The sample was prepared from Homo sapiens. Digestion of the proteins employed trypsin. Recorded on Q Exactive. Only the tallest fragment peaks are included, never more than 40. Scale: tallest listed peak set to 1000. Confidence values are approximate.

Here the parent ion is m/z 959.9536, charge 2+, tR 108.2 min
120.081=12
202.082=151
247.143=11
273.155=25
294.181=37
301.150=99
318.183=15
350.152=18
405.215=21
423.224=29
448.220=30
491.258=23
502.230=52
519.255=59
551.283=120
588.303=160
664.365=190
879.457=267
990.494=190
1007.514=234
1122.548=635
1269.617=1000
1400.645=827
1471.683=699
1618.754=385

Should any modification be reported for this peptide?
Negative.

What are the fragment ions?
294.181 y2 +FK; 423.224 y3 +E; 551.283 y4 +Q; 664.365 y5 +I; 879.457 y7 +SQ; 1007.514 y8 +Q; 1122.548 y9 +D; 1269.617 y10 +F; 1400.645 y11 +M; 1471.683 y12 +A; 1618.754 y13 +F; 202.082 b2 +SN; 301.150 b3 +V; 448.220 b4 +F; 519.255 b5 +A; 405.215 y3-H2O; 990.494 y8-NH3; 502.230 b5-NH3; 273.155 a3; 491.258 a5; 247.143 internal VF; 318.183 internal VFA; 350.152 internal FAM; 120.081 imm F

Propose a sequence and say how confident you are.
SNVFAMFDQSQIQEFK [confident, 99%]

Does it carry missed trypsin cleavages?
None present.

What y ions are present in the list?
y2, y3, y4, y5, y7, y8, y9, y10, y11, y12 and y13.